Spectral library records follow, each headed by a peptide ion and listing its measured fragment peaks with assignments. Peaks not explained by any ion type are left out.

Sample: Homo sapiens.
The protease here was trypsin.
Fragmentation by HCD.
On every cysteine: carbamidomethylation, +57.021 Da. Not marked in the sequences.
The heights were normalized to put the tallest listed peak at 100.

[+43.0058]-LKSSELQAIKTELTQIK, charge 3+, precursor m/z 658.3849
129.1019	100	a1
130.0859	8	y1-NH3
147.1125	13	y1
242.1491	5	int(LQ)
242.1858	16	y2-H2O
260.1963	13	y2
268.1645	5	b2-NH3
286.1028	7	int(SSE-H2O)
304.1130	8	int(SSE)
371.1915	7	int(ELQ)
388.2550	5	y3
417.1955	5	int(SSEL)
480.7886	5	y8++
489.3018	8	y4
602.3849	8	y5
606.3491	5	y16+++
693.4169	5	y12++
701.3801	5	b6
731.4280	6	y6
801.4572	7	y14++
814.4639	5	y7-H2O
832.4752	24	y7
835.9667	6	y15-H2O++
844.9725	32	y15++
857.4704	8	b15++
909.0170	7	y16++
960.5698	20	y8
1073.6536	9	y9
1144.6913	12	y10
1272.7491	4	y11
Reliability: near certain, 99%

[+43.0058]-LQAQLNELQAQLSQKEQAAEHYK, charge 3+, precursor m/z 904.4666
129.1019	50	a1
157.0968	31	b1
200.1026	29	int(QA)
242.1494	70	int(QL)
244.0920	22	int(NE)
268.1286	17	b2-NH3
285.1549	100	b2
310.1755	19	y2
313.1858	30	int(AQL)
328.1604	28	int(QAQ)
339.1648	22	b3-NH3
356.1917	46	b3
357.1758	40	int(LNE)
441.2444	20	int(QAQL)
447.2335	36	y3
576.2766	17	y4
718.3480	21	y6
780.3907	19	y13++
815.9116	29	y14++
879.9398	22	y15++
936.4835	31	y16++
975.4510	20	y8
1001.0049	17	y17++
1058.0227	43	y18++
1103.5458	23	y9
1114.5656	43	y19++
1170.0851	19	y20-NH3++
1214.1130	33	y21++
1318.6335	47	y11
1431.7179	32	y12
1542.7394	18	y13-NH3
1559.7672	22	y13
1630.8140	40	y14
Reliability: near certain, 99%

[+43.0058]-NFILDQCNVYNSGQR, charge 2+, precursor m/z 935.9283
233.1640	6	int(FI-CO)
261.1590	5	int(FI)
277.1288	11	a2
303.1766	3	y2
305.1236	100	b2
360.1982	13	y3
390.2130	11	a3
401.1800	8	b3-NH3
418.2073	64	b3
447.2299	21	y4
489.2685	3	int(FILD)
531.2915	12	b4
544.2461	3	y5-NH3
561.2724	29	y5
646.3204	3	b5
707.3060	4	y6-NH3
724.3349	57	y6
727.3249	3	y12++
823.4034	13	y7
1080.4498	4	y9-NH3
1097.4766	37	y9
1130.4924	3	b9-NH3
1147.5155	9	b9
1208.5078	13	y10-NH3
1225.5347	28	y10
1322.5439	3	y11-H2O
1323.5387	11	y11-NH3
1340.5616	71	y11
1435.6321	3	y12-H2O
1436.6218	10	y12-NH3
1453.6448	59	y12
1566.7310	5	y13
Reliability: near certain, 99%